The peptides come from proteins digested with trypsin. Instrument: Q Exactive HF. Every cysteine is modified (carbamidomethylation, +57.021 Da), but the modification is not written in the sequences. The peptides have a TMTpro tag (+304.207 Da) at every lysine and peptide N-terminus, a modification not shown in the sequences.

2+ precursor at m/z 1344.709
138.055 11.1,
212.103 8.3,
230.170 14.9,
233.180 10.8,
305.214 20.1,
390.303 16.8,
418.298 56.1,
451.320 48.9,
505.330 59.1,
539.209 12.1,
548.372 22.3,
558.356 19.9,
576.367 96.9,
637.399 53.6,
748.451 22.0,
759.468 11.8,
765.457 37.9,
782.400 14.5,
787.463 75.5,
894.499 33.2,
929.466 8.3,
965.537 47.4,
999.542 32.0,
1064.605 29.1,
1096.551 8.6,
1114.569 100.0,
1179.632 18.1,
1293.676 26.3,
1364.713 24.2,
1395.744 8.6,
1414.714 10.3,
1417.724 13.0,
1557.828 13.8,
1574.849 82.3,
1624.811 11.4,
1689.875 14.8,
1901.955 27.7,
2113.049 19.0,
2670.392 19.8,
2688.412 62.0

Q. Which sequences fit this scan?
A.
1) LSAPNPDDPLANDVAEQWK (prob. 0.99)

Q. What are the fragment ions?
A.
451.320	y1+
637.399	y2+
765.457	y3+
894.499	y4+
965.537	y5+
1064.605	y6+
1179.632	y7+
1293.676	y8+
1364.713	y9+
1574.849	y11+
1689.875	y12+
1901.955	y14+
2113.049	y16+
418.298	b1+
505.330	b2+
576.367	b3+
787.463	b5+
999.542	b7+
1114.569	b8+
1395.744	b11+
1624.811	b13+
1557.828	y11-NH3+
558.356	b3-H2O+
1096.551	b8-H2O+
390.303	a1+
548.372	a3+
759.468	a5+
2688.412	parent+
212.103	internal PN
539.209	internal PNPDD
305.214	intact tag

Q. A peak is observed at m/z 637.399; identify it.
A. The ion y2+ gives the peak at m/z 637.399; it corresponds to the last 2 residues (WK), charge 1+.

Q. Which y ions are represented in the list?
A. y1, y2, y3, y4, y5, y6, y7, y8, y9, y11, y12, y14 and y16.